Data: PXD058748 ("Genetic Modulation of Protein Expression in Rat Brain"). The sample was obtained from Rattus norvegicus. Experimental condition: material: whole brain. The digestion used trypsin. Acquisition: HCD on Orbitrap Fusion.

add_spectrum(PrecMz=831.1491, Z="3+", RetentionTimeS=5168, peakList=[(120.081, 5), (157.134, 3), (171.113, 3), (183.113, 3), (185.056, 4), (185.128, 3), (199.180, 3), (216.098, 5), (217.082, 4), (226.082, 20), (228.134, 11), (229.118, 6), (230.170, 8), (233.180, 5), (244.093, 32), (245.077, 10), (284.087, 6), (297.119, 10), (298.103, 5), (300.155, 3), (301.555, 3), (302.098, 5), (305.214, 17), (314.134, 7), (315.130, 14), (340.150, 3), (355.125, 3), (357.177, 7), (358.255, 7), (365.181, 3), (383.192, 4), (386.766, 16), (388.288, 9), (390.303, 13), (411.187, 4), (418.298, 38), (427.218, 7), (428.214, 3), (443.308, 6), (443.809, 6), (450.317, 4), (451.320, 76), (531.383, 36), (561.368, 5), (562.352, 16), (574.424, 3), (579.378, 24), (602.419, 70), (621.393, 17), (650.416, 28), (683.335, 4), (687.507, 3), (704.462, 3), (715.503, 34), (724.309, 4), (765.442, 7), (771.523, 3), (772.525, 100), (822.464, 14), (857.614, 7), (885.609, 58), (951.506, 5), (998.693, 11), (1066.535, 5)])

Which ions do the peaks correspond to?
LA-CO internal 157.134, IG internal 171.113, LA internal 185.128, NE-CO internal 216.098, DE-CO internal 217.082, NE-H2O internal 226.082, IN internal 228.134, LD internal 229.118, NE internal 244.093, DE internal 245.077, DEG-H2O internal 284.087, NEA-H2O internal 297.119, ALD internal 300.155, DEG internal 302.098, tag ion 305.214, NEA internal 315.130, INE internal 357.177, a1 390.303, b1 418.298, INEA internal 428.214, y1 451.320, b2 531.383, y2-H2O 561.368, y2-NH3 562.352, a3 574.424, y2 579.378, b3 602.419, y3 650.416, a4 687.507, b4 715.503, y4 765.442, b5 772.525, y5 822.464, a6 857.614, b6 885.609, y6 951.506, b7 998.693, y7 1066.535

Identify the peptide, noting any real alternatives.
(tmtpro)-ILAIGLINEALDEGDAQK(tmtpro) (confidence 0.99)

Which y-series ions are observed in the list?
y1, y2, y3, y4, y5, y6 and y7.

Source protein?
IQ motif containing GTPase activating protein 1 (Iqgap1, A0A8I6AJK7), residues 658 to 675.

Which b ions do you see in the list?
b1, b2, b3, b4, b5, b6 and b7.